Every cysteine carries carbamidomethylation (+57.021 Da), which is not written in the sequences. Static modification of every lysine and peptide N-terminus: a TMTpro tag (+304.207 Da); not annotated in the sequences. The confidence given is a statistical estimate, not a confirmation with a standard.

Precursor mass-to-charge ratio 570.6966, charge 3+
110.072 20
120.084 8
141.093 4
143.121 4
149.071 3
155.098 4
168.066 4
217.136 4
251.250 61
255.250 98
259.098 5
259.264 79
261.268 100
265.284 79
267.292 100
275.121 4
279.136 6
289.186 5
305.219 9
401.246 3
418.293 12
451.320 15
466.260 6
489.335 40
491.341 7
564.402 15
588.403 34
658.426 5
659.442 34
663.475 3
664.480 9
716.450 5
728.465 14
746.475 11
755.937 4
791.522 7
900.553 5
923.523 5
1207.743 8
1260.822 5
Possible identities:
  LAVASATEVLK (confident, 99%)
Calculated monoisotopic mass: 1709.0584 Da
Share of listed intensity explained: 22%
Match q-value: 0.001
Residues the ladder does not order: A6-E8
Assignments: b1 = 418.293, y1 = 451.320, b2 = 489.335, y2 = 564.402, b3 = 588.403, b4 = 659.442, y3 = 663.475, b5-H2O = 728.465, b5 = 746.475, b7-H2O = 900.553

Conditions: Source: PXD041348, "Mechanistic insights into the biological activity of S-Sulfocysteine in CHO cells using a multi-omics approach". The biological material was derived from Cricetulus griseus. Digestion protease: trypsin. MS instrument: timsTOF Pro.